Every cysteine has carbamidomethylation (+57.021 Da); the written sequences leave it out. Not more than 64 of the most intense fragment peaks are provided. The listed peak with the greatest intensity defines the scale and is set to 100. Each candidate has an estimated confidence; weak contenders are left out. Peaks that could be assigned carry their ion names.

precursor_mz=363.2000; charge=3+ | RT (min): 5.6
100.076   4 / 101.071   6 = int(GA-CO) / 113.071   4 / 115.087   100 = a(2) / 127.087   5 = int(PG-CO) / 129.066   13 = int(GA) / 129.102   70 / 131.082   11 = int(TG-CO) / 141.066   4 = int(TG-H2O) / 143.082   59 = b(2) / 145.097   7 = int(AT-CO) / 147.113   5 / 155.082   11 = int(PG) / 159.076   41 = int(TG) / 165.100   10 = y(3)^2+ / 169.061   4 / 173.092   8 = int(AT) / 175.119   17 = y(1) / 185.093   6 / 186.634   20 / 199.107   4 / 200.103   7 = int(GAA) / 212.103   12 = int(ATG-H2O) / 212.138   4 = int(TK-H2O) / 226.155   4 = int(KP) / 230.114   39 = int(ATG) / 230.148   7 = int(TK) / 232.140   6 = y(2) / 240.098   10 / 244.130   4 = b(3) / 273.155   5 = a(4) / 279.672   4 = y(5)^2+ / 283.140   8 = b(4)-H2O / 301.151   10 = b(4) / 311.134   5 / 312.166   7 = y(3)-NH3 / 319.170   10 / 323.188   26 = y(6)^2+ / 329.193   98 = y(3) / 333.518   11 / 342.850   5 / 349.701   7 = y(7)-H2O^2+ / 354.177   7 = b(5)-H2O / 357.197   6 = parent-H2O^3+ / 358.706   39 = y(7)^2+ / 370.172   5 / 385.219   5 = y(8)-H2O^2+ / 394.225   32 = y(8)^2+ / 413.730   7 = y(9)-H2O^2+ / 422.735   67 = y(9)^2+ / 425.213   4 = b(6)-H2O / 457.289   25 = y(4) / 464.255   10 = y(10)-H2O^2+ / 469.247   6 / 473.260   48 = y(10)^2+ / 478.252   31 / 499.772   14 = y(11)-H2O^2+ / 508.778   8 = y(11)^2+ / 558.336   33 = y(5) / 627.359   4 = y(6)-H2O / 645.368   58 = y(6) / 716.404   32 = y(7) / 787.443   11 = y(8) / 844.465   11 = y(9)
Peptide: AATGAASTKPGR
Conf.: very high, 99%
Modified residues: none; Chemical formula: C44H78N16O16; Monoisotopic mass: 1086.5782 Da; Error: +0.0 ppm; Matched intensity: 83%; Bond coverage: 11 of 11; Protein: coproporphyrinogen oxidase (AXG93_1615s1590, A0A176VWI0); Species: Marchantia polymorpha; Neutral mass: 1086.578 Da; Residues the ladder does not order: none

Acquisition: Sample organism: Marchantia polymorpha. The sample: run type: fraction series; material: thallus with rhizoids; pooled conditions: Tak-1, Tak-2, Mpfer-1, Mpmri-1; extract: strong cation exchange fractionation; fraction: SCX fraction 7. The peptides come from proteins digested with trypsin. How were the spectra acquired? On Q Exactive Plus, using HCD.